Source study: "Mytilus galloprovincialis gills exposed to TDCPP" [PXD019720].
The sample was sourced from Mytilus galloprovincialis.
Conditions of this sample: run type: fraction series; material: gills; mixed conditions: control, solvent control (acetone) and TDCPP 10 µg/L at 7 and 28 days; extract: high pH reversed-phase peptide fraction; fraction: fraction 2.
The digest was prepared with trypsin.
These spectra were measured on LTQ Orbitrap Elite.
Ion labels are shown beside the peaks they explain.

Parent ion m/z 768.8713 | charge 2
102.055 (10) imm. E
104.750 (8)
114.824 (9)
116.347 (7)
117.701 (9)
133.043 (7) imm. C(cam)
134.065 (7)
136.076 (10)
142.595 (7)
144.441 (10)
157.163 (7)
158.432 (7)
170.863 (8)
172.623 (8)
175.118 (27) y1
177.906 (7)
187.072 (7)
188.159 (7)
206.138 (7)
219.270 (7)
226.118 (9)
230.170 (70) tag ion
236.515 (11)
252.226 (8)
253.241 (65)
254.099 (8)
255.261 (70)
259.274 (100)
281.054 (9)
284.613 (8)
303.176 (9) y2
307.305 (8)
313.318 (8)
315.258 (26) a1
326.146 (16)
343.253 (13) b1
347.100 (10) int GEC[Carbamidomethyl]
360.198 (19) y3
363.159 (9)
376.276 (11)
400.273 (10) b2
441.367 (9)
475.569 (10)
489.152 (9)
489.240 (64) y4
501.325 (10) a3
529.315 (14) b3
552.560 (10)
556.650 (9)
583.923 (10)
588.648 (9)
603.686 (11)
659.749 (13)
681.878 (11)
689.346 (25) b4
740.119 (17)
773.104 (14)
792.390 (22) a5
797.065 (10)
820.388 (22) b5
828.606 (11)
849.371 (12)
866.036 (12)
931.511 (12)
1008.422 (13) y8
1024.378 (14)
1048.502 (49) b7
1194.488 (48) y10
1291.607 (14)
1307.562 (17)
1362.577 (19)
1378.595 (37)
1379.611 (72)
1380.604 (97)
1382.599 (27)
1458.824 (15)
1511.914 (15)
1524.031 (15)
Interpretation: [TMT6plex]-IGEC[Carbamidomethyl]MLDEGQR (confidence 0.99)
Modifications: a TMT 6/10/11-plex tag on the N-terminus and carbamidomethylation on C4 | Formula: C59[13C]4H106N17[15N]O22S2 | Share of listed intensity explained: 32% | Cleavages seen: 9 of 10 | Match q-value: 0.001 | Source protein: Uncharacterized protein (MGAL_10B083169, A0A8B6CU91) | Position in protein: 109-119 | Organism: Mytilus galloprovincialis | Observed mass: 1535.728 Da